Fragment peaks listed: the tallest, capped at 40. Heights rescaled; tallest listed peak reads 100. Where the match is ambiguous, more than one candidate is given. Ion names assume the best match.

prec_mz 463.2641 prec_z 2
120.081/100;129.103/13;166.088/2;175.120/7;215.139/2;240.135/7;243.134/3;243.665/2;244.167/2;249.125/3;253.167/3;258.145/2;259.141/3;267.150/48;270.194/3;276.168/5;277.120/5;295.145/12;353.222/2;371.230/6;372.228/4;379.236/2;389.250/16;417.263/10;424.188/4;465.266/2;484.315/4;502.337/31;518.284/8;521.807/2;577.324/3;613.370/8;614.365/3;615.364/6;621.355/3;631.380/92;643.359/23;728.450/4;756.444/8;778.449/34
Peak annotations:
- imm. F, 120.081
- y1+, 175.120
- internal-LT, 215.139
- internal-EL, 243.134
- internal-FE-CO, 249.125
- y2-NH3+, 259.141
- a2+, 267.150
- y2+, 276.168
- internal-FE, 277.120
- b2+, 295.145
- y3-NH3+, 372.228
- y3+, 389.250
- b3+, 424.188
- y4+, 502.337
- y5-H2O+, 613.370
- y5+, 631.380
- y6+, 778.449
Suggested sequence: FFELLTR (very strong)
Modifications: none
Formula: C45H68N10O11
Theoretical neutral mass: 924.5069 Da
Precursor error: +7.3 ppm
Share of listed intensity explained: 76%
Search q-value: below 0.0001
Protein match: Phosphate transport regulator (DVU_2305, Q729P5)
Likely interfering peptide: IRFPELIEKIE (3+), giving b2+ 270.194, b3+ 417.263, y4+ 518.284, b5+ 643.359, b6+ 756.444

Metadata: Species listed for the study: Nitratidesulfovibrio vulgaris str. Hildenborough and Methanococcus maripaludis S2. Recorded for this sample: material: whole cells; medium: CCMA medium, anaerobic, 37 °C; time: stationary phase. Digestion was done with trypsin. Fragmentation: HCD; instrument: Orbitrap Exploris 480.